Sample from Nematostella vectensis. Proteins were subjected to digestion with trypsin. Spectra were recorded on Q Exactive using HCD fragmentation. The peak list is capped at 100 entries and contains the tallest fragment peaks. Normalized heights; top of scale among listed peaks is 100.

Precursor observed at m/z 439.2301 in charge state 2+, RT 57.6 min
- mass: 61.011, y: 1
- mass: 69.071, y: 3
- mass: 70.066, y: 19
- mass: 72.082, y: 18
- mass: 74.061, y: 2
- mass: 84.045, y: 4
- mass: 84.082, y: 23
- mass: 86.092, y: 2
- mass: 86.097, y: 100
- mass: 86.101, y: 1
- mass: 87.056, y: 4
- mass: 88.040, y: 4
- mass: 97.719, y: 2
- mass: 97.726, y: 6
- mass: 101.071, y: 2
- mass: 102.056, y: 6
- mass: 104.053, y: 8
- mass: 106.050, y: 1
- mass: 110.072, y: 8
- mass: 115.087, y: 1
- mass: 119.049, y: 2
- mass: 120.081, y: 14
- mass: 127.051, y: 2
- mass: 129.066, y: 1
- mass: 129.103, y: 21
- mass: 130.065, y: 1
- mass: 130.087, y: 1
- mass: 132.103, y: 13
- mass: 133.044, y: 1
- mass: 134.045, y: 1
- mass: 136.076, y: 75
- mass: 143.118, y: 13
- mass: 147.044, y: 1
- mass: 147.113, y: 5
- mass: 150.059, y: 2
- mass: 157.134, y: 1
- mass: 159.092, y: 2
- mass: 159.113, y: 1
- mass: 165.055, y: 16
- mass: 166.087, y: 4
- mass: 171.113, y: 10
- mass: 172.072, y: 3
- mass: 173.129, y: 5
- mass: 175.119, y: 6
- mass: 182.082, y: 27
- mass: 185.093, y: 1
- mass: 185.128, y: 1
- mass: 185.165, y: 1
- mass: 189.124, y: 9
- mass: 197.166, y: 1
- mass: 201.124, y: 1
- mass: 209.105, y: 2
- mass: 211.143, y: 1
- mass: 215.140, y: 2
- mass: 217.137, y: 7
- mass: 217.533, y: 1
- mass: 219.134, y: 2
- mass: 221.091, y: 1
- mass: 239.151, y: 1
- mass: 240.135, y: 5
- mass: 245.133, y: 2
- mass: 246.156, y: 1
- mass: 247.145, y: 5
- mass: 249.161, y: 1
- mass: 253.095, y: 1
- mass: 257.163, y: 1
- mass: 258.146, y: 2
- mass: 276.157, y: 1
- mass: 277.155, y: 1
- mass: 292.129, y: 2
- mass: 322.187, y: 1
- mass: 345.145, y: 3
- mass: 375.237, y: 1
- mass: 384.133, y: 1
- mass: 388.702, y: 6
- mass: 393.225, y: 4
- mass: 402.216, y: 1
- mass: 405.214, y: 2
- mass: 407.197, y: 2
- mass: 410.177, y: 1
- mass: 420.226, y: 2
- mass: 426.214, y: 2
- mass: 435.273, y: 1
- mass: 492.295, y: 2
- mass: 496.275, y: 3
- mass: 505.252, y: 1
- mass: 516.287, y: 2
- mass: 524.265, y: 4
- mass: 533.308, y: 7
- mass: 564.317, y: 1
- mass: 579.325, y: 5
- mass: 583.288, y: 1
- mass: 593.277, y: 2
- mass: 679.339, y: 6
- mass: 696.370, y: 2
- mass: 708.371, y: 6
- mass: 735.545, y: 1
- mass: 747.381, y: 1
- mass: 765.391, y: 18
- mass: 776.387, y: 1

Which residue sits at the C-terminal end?
Residue: arginine (R).

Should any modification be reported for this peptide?
None.

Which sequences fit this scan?
1) TPDEIFR - strong

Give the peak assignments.
| m/z | ion |
|---|---|
| 70.07 | immonium P |
| 74.06 | a1 |
| 84.05 | immonium E-H2O |
| 86.10 | immonium L/I |
| 88.04 | immonium D |
| 102.06 | immonium E |
| 120.08 | immonium F |
| 171.11 | a2 |
| 175.12 | y1 |
| 322.19 | y2 |
| 388.70 | y6 2+ |
| 435.27 | y3 |
| 564.32 | y4 |
| 679.34 | y5 |
| 776.39 | y6 |

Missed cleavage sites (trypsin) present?
None.

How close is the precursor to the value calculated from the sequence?
By calculation the m/z is 439.2243, which means an error of +13.1 ppm.